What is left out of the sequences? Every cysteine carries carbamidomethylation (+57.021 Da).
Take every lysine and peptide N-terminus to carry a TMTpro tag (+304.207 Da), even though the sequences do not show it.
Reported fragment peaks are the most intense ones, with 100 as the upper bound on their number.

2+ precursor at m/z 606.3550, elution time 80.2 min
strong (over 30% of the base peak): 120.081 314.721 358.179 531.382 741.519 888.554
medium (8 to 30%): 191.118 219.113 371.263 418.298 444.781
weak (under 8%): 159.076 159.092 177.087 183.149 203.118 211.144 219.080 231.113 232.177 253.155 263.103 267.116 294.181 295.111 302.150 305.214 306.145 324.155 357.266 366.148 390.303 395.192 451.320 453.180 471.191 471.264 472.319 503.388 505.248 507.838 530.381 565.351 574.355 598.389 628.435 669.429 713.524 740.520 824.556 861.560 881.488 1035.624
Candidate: ILPIM(ox)FAS
Match probability: 0.99
Modifications: oxidation on M5 | Molecular formula: C51[13C]7H95N9[15N]2O14S | Cleavages seen: 6 of 7 | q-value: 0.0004 | Protein's organism: Mus musculus | Stretches of unproven order: A7-S8
Interpreted peaks:
120.081,imm(F)
159.076,y2-H2O
177.087,y2
183.149,LP-CO internal
191.118,FA-CO internal
211.144,LP internal
219.113,FA internal
267.116,M(ox)F-CO internal
295.111,M(ox)F internal
305.214,whole tag
306.145,y3-H2O
324.155,y3
358.179,PIM(ox) internal
366.148,M(ox)FA internal
390.303,a1
418.298,b1
453.180,y4-H2O
471.191,y4
471.264,LPIM(ox) internal
503.388,a2
505.248,PIM(ox)F internal
531.382,b2
574.355,parent-CH4SO++
628.435,b3
713.524,a4
741.519,b4
824.556,b5-CH4SO
888.554,b5
1035.624,b6

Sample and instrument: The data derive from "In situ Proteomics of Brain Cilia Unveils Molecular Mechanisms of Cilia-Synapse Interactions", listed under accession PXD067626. organism=Mus musculus. Sample conditions: extract: streptavidin-enriched biotinylated proteins; fraction: fraction 11. Digestion protease: trypsin. Method used for fragmentation: HCD.